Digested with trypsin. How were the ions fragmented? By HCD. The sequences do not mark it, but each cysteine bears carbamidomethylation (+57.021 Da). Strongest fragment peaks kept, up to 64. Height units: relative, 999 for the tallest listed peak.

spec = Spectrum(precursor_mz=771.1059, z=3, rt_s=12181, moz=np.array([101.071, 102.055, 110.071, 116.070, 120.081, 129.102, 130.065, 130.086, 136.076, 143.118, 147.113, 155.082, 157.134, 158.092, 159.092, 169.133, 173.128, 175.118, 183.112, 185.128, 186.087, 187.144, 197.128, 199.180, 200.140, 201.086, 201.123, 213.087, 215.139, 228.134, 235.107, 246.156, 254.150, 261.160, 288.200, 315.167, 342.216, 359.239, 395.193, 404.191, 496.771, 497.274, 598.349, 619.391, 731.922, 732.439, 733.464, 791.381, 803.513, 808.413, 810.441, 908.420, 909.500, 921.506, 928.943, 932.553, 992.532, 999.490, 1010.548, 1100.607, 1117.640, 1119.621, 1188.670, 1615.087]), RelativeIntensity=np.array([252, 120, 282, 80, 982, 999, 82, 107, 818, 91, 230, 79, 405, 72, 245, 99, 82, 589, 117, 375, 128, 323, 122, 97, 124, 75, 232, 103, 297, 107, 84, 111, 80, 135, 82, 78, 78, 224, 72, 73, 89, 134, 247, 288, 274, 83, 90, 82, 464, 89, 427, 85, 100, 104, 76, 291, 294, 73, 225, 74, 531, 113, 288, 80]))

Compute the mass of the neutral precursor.
2310.296 Da = 3 × (m/z − 1.00728).

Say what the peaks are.
175.118: y1+, 246.156: y2+, 359.239: y3+, 619.391: y5+, 803.513: y7+, 932.553: y8+, 1117.640: y10+, 1188.670: y11+, 185.128: b2+, 598.349: b6+, 810.441: b8+, 909.500: b9+, 1010.548: b10+, 158.092: y1-NH3+, 342.216: y3-NH3+, 1100.607: y10-NH3+, 992.532: b10-H2O+, 496.771: b10-H2O++, 157.134: a2+, 173.128: internal VT-CO, 183.112: internal VT-H2O, 186.087: internal GQ, 187.144: internal TL-CO, 197.128: internal TL-H2O, 200.140: internal KA, 201.086: internal EA, 201.123: internal VT, 213.087: internal DP, 215.139: internal TL, 261.160: internal IF, 315.167: internal KAD, 101.071: imm(Q), 102.055: imm(E), 120.081: imm(F)

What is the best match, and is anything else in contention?
ALVKADPDVTLAGQEAIFILAR
Reliability: very high, 99%